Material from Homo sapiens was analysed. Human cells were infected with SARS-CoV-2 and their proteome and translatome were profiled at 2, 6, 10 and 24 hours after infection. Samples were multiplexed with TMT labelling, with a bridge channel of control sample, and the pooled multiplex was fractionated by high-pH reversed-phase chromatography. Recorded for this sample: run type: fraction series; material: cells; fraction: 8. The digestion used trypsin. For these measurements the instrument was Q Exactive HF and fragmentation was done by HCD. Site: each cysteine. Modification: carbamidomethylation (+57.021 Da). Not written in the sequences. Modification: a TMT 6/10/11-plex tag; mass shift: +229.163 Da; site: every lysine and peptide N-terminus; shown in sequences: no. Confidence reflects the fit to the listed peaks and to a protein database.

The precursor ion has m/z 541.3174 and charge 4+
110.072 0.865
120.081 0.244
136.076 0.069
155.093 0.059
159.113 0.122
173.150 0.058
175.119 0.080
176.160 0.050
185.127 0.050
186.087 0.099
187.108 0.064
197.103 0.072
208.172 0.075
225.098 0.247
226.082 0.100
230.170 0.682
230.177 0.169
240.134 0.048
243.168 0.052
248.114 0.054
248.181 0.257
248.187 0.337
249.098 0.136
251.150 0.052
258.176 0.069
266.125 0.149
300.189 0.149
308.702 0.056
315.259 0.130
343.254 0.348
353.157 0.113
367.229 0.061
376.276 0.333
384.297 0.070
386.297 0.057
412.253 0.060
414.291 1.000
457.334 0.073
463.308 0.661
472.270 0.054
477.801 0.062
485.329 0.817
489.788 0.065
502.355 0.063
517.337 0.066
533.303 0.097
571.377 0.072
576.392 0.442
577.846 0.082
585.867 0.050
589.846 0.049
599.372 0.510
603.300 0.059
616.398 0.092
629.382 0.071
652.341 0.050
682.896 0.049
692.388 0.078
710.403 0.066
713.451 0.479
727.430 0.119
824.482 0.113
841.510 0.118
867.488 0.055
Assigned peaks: 376.276 = y1 +K, 463.308 = y2 +S, 576.392 = y3 +L, 713.451 = y4 +H, 841.510 = y5 +Q, 489.788 = y6^2+ +H, 533.303 = y7^2+ +S, 589.846 = y8^2+ +I, 682.896 = y10^2+ +SV, 343.254 = b1 +I, 414.291 = b2 +A, 485.329 = b3 +A, 599.372 = b4 +N, 727.430 = b5 +Q, 824.482 = y5-NH3, 412.253 = y5-H2O^2+, 710.403 = b5-NH3, 867.488 = b7-H2O, 315.259 = a1, 386.297 = a2, 457.334 = a3, 571.377 = a4, 159.113 = int SV-CO, 186.087 = int AN, 187.108 = int SV, 197.103 = int SH-CO, 225.098 = int SH, 251.150 = int HL, 266.125 = int HQ, 300.189 = int SVI, 353.157 = int SHQ, 110.072 = imm(H), 230.170 = cleaved tag
Likeliest peptide: IAANQASVISHQHLSK (confidence 99%)
PTMs: only the fixed ones
Molecular formula: C89[13C]8H162N26[15N]2O27
Mass error: +1.5 ppm
Explained intensity: 75%
Bonds covered: 14 of 15
Source protein: Hepatocyte nuclear factor 4-gamma (HNF4G, Q14541)
Residues: 389-404
Residues whose order the peaks leave open: S7-V8